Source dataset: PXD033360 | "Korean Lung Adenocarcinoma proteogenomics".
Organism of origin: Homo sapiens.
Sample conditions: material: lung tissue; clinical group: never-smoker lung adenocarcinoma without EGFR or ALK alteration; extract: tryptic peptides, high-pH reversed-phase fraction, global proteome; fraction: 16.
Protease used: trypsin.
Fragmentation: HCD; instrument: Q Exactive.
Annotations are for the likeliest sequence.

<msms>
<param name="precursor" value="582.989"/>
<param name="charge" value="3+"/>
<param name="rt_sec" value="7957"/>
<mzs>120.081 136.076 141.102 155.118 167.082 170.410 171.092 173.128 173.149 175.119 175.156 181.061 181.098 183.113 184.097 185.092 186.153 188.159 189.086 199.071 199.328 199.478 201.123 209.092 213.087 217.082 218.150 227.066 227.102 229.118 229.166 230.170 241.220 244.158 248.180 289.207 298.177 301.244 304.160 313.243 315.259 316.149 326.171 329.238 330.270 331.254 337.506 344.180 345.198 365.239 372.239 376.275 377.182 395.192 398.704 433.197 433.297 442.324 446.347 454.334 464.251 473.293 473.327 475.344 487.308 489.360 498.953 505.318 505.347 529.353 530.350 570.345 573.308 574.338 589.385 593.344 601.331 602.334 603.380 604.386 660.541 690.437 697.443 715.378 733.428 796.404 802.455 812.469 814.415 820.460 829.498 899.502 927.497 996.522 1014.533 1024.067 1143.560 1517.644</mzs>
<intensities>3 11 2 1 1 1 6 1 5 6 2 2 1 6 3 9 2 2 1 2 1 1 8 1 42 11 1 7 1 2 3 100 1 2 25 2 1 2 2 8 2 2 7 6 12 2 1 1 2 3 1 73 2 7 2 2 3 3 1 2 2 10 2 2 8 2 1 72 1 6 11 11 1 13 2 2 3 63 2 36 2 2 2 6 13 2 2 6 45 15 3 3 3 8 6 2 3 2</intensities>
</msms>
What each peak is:
m/z 376.28: y1 +K[+229.1629]
m/z 505.32: y2 +E
m/z 604.39: y3 +V
m/z 733.43: y4 +E
m/z 820.46: y5 +S
m/z 602.33: b3 +[+42.0106]-SDK[+229.1629]
m/z 814.42: b5 +PD
m/z 927.50: b6 +L
m/z 464.25: b6^2
m/z 1014.53: b7 +S
m/z 487.31: y2-18
m/z 244.16: y2-18^2
m/z 802.46: y5-18
m/z 227.07: b2-18
m/z 796.40: b5-18
m/z 398.70: b5-18^2
m/z 996.52: b7-18
m/z 217.08: a2
m/z 574.34: a3
m/z 899.50: a6
m/z 173.13: int LS-28
m/z 183.11: int LS-18
m/z 185.09: int PD-28
m/z 201.12: int LS
m/z 213.09: int PD
m/z 229.12: int DL
m/z 316.15: int DLS
m/z 326.17: int PDL
m/z 473.29: int DK[+229.1629]
m/z 570.35: int DK[+229.1629]P
m/z 230.17: tag ion
Peptide call: [+42.0106]-SDK[+229.1629]PDLSEVEK[+229.1629]
Probability: 0.99
Molecular formula: C70[13C]8H129N15[15N]2O27 | Intensity explained: 73% | Protein: Thymosin beta-15A (TMSB15A, P0CG34) | Position in protein: 2-12 | Organism: Homo sapiens | Measured neutral mass: 1745.945 Da